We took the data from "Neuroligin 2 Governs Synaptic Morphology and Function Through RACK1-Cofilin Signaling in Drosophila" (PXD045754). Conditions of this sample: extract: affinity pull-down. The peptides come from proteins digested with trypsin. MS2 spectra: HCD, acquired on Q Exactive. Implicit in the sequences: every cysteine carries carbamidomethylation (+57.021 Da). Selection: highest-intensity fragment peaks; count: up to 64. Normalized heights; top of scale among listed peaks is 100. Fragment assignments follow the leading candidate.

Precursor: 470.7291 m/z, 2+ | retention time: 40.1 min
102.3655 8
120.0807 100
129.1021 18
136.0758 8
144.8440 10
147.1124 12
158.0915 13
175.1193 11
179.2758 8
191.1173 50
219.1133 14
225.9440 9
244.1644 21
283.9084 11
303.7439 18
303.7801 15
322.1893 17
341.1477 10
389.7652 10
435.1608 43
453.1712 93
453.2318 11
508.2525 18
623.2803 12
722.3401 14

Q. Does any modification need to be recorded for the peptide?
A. No reportable modification.

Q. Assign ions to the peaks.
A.
| m/z | ion |
|---|---|
| 175.1193 | y1 +R |
| 322.1893 | y2 +F |
| 508.2525 | y4 +GE |
| 623.2803 | y5 +D |
| 219.1133 | b2 +AF |
| 158.0915 | y1-NH3 |
| 191.1173 | a2 |
| 120.0807 | imm. F |

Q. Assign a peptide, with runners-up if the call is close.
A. AFVDGEFR 0.99

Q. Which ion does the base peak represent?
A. The peak at m/z 120.0807 is the ion imm. F, which here means the immonium ion of phenylalanine.

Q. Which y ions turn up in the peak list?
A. y1, y2, y4 and y5.

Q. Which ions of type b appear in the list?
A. b2.

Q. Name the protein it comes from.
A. Lysophospholipid acyltransferase 5 (nes, Q9VVX5), residues 198 to 205.